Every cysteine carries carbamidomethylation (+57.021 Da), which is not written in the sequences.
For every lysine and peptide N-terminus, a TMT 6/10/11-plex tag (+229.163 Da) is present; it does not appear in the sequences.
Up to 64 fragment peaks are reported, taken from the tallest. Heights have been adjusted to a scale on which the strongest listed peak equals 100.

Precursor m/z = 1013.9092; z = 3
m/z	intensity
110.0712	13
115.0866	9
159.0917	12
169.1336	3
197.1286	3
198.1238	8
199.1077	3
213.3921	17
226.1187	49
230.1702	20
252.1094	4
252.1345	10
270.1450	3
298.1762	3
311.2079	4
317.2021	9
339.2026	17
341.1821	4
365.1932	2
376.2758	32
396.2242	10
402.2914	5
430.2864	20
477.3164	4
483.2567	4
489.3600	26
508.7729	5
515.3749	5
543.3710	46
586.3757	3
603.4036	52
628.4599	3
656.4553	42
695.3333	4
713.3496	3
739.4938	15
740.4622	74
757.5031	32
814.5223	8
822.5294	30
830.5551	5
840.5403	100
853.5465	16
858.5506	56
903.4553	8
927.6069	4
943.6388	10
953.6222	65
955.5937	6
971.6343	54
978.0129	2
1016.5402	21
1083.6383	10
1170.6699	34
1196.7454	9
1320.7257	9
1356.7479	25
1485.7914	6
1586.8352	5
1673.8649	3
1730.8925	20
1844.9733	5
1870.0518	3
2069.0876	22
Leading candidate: SLLLTTIPQIGSTEWSETLHNLK (very strong, 99%)
Mods: only the fixed ones
Elemental formula: C132[13C]8H229N31[15N]2O41
Theoretical neutral mass: 3038.7058 Da
Mass error: -0.0 ppm
Cleavages seen: 20 of 22
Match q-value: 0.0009
Protein: S-methyl-5'-thioadenosine phosphorylase (MTAP, Q13126)
Protein's organism: Homo sapiens
Order not fixed by the main ion series: P8-Q9, E17-T18
Ion assignments:
immonium H: 110.0712
immonium W: 159.0917
int PQ-CO: 198.1238
int PQ: 226.1187
intact tag: 230.1702
int HN: 252.1094
b1: 317.2021
int IPQ: 339.2026
int LHN: 365.1932
y1: 376.2758
int PQIG: 396.2242
a2: 402.2914
b2: 430.2864
int PQIGS: 483.2567
y2: 489.3600
a3: 515.3749
b3: 543.3710
y3-NH3: 586.3757
y3: 603.4036
a4: 628.4599
b4: 656.4553
b5-H2O: 739.4938
y4: 740.4622
b5: 757.5031
a6: 830.5551
b6-H2O: 840.5403
y5: 853.5465
b6: 858.5506
a7: 943.6388
b7-H2O: 953.6222
b7: 971.6343
y15-NH3++: 978.0129
y7: 1083.6383
y8: 1170.6699
b9: 1196.7454
y9: 1356.7479
y10: 1485.7914
y11: 1586.8352
y12: 1673.8649
y13: 1730.8925
b15: 1870.0518
y16: 2069.0876

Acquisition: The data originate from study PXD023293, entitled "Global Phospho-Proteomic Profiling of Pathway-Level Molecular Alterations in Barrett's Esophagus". Species of origin: Homo sapiens. Sample conditions: material: esophageal biopsy; multiplexed: Barrett's esophagus, paired adjacent normal and non-Barrett's control biopsies. The proteins were cleaved with trypsin. The instrument was Q Exactive HF-X. Peaks come from MaxQuant's processed lists, in which most multiply charged fragments are given as 1+.